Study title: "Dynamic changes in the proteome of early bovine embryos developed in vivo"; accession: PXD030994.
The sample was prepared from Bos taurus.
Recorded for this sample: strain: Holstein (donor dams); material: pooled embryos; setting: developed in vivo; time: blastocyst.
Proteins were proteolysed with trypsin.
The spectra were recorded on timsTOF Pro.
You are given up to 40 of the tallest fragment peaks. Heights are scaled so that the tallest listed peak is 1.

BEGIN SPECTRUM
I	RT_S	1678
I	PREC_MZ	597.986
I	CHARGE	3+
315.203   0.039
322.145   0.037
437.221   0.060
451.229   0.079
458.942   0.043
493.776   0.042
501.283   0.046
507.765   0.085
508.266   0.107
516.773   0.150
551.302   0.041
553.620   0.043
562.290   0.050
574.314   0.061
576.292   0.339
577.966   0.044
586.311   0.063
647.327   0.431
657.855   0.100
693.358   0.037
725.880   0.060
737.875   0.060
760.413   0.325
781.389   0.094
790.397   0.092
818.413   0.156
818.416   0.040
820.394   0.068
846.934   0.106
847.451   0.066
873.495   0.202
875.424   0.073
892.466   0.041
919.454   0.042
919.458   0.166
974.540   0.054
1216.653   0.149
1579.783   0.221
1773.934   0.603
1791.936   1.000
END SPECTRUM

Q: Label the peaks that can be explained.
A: 576.292: y6, 647.327: y7, 760.413: y8, 873.495: y9, 974.540: y10, 725.880: y14 2+, 1579.783: y15, 790.397: y15 2+, 846.934: y16 2+, 818.416: b7, 919.458: b8, 516.773: b9 2+, 1216.653: b11, 781.389: y15-H2O 2+, 562.290: b5-H2O, 451.229: b8-H2O 2+, 507.765: b9-H2O 2+, 1791.936: parent, 508.266: b9-H2O 2+ isotope

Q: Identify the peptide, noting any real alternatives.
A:
1. VLEHTTHTLLAGEAATK (firm, 99%)